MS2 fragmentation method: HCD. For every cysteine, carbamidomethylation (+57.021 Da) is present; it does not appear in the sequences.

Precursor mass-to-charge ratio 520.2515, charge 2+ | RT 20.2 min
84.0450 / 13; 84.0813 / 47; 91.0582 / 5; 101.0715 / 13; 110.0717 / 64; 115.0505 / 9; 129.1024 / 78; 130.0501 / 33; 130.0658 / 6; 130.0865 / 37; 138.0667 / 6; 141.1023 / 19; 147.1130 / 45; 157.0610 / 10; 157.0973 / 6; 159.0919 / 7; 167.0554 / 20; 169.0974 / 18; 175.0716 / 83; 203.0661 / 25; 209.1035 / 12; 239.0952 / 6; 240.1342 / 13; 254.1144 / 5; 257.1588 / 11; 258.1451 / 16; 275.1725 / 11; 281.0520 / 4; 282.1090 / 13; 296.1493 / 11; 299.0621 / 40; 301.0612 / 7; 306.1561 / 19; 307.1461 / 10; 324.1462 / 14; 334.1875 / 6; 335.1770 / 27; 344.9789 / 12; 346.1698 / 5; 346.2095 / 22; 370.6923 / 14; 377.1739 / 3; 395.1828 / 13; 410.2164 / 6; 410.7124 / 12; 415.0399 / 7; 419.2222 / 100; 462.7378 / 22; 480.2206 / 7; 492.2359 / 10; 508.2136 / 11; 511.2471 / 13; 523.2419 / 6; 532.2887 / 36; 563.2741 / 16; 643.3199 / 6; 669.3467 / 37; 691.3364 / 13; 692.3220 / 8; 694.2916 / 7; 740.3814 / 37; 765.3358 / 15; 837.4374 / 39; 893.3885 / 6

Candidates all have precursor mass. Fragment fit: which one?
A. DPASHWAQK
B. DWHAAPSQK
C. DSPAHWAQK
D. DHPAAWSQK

C. b and y ions with a match: 11 for A, 5 for B, 16 for C and 5 for D.

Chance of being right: 99%
Interpreted peaks: 84.05 -> imm Q-NH3, 84.08 -> imm K-NH3, 101.07 -> imm Q, 110.07 -> imm H, 129.10 -> y1-H2O, 130.09 -> y1-NH3, 141.10 -> PA-CO internal, 147.11 -> y1, 159.09 -> imm W, 169.10 -> PA internal, 175.07 -> a2, 203.07 -> b2, 209.10 -> AH internal, 257.16 -> y2-H2O, 258.15 -> y2-NH3, 275.17 -> y2, 282.11 -> b3-H2O, 296.15 -> HW-CO internal, 306.16 -> PAH internal, 324.15 -> HW internal, 335.18 -> y5++, 346.21 -> y3, 370.69 -> y6++, 395.18 -> AHW internal, 410.71 -> y7-NH3++, 419.22 -> y7++, 462.74 -> y8++, 480.22 -> a5, 492.24 -> PAHW internal, 508.21 -> b5, 511.25 -> precursor-H2O++, 523.24 -> HWAQ internal, 532.29 -> y4, 563.27 -> PAHWA internal, 669.35 -> y5, 694.29 -> b6, 740.38 -> y6, 765.34 -> b7, 837.44 -> y7, 893.39 -> b8